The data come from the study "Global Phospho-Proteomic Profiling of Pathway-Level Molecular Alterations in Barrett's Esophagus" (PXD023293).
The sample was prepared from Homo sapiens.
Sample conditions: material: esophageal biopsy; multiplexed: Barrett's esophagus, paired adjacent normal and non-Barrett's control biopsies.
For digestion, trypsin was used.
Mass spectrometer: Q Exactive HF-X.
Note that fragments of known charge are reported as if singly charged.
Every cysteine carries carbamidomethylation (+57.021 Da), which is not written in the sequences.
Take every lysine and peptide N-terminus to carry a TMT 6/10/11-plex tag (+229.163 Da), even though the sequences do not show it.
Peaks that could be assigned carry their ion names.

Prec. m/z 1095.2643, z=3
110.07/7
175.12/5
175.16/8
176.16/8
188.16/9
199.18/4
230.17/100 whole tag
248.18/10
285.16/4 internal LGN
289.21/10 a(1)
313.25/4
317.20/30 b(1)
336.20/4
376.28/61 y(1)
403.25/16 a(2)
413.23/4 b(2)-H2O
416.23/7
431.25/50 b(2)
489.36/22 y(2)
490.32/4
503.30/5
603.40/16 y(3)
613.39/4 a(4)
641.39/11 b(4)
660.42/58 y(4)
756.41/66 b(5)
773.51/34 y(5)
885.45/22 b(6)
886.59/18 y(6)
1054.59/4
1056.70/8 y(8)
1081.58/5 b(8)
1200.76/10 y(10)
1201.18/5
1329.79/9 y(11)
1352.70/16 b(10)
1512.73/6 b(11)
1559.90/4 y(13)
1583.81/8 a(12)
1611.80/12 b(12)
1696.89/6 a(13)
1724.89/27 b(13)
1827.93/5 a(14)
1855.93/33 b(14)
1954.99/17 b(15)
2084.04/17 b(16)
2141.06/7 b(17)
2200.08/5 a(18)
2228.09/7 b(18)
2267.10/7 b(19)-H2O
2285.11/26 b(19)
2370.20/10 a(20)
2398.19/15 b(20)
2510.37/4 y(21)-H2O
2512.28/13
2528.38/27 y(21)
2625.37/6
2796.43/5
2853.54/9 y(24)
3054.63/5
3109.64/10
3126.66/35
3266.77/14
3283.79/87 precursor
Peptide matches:
#1 SNPLDEPVRDCVLMVEGSGLLLGNLK [99%]
Modified residues: only the fixed ones; Molecular formula: C137[13C]8H245N35[15N]2O44S2; Matched intensity: 84%; Backbone bonds with an ion: 22 of 25; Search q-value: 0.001; Protein match: Protein-glutamine gamma-glutamyltransferase E (TGM3, Q08188); Protein's organism: Homo sapiens; Measured neutral mass: 3282.771 Da